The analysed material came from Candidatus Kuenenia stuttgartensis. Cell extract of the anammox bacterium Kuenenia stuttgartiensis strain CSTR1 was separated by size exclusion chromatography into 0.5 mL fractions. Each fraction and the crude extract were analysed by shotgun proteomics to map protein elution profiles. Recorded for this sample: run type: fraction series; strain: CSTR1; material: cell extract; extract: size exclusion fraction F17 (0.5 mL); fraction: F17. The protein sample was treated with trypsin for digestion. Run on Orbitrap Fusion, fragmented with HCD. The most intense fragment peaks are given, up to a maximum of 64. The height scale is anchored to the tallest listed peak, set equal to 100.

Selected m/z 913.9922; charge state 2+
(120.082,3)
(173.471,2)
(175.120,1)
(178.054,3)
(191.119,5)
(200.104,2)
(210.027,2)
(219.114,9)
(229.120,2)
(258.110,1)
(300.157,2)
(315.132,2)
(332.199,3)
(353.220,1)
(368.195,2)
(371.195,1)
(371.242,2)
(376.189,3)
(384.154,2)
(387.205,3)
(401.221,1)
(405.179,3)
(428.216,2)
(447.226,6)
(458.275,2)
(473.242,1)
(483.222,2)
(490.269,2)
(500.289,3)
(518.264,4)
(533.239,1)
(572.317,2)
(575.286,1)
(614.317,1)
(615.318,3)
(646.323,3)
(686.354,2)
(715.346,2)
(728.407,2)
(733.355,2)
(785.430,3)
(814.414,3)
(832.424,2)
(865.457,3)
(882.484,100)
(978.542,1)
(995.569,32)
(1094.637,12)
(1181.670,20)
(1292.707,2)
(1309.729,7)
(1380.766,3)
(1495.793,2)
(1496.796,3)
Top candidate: AFLDAQSVIPGGVNSPVR
Assignment confidence: secure, 99%
Other contenders: nothing close
Mods: none; Molecular formula: C81H131N23O25; Theoretical neutral mass: 1825.9686 Da; Error: +0.7 ppm; Bond coverage: 14 of 17; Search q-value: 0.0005; Protein: Glutamate-1-semialdehyde 2,1-aminomutase (hemL, Q1Q3G1); Species: Kuenenia stuttgartiensis
Labelled peaks: {"175.120": "y_1", "371.242": "y_3", "458.275": "y_4", "572.317": "y_5", "728.407": "y_7", "785.430": "y_8", "882.484": "y_9", "995.569": "y_10", "1094.637": "y_11", "1181.670": "y_12", "1309.729": "y_13", "1380.766": "y_14", "1495.793": "y_15", "219.114": "b_2", "332.199": "b_3", "447.226": "b_4", "518.264": "b_5", "646.323": "b_6", "733.355": "b_7", "832.424": "b_8", "865.457": "y_9-17", "978.542": "y_10-17", "1292.707": "y_13-17", "715.346": "b_7-18", "814.414": "b_8-18", "191.119": "a_2", "490.269": "a_5", "200.104": "internal AQ", "229.120": "internal LD", "300.157": "internal LDA", "315.132": "internal DAQ", "376.189": "internal FLD", "428.216": "internal LDAQ", "120.082": "Imm-F", "1496.796": "y_15 iso1"}